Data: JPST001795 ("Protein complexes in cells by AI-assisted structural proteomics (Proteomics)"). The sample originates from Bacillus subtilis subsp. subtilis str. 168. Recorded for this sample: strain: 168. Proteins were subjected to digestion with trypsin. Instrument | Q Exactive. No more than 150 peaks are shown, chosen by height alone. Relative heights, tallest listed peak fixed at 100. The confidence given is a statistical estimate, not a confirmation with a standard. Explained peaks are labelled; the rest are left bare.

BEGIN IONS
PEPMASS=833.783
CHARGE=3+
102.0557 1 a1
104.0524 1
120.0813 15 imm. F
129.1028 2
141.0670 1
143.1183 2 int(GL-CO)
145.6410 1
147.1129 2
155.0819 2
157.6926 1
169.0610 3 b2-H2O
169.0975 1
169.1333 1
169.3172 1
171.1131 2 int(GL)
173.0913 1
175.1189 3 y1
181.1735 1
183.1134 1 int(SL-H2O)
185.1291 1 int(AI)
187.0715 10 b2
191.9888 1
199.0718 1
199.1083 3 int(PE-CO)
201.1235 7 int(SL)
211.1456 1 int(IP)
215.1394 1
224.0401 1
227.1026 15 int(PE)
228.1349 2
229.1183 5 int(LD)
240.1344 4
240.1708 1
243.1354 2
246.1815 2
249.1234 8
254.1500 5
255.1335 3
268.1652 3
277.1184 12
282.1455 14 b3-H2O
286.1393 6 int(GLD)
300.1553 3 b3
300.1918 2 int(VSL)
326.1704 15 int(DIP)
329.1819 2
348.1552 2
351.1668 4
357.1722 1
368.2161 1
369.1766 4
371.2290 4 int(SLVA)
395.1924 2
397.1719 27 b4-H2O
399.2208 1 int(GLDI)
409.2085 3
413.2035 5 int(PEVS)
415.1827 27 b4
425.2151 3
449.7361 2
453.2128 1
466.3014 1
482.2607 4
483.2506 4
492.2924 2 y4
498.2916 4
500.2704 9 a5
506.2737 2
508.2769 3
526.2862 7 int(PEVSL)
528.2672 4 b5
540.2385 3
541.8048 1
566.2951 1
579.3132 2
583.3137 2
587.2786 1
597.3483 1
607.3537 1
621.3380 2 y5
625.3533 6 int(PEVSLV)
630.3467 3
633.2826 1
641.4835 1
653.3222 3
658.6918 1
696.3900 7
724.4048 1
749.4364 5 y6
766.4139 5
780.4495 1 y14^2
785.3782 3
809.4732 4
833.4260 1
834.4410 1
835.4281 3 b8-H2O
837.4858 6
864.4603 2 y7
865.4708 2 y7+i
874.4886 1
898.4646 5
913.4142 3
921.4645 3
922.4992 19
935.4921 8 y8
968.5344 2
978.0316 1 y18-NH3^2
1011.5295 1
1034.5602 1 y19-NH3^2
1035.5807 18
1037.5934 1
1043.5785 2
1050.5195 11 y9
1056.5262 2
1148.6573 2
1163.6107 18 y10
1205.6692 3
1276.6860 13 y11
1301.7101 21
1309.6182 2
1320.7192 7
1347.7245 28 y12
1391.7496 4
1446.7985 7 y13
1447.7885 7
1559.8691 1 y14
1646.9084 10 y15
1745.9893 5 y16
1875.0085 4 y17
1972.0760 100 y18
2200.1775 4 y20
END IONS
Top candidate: EGLDIPEVSLVAILDADKEGFLR - 0.99
PTMs: none; Theoretical neutral mass: 2498.3268 Da; Backbone bonds with an ion: 19 of 22; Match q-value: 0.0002; From protein: UvrABC system protein B (uvrB, P37954); Residues: 507-529; Measured neutral mass: 2498.327 Da; Stretches of unproven order: E1-G2, G20-L22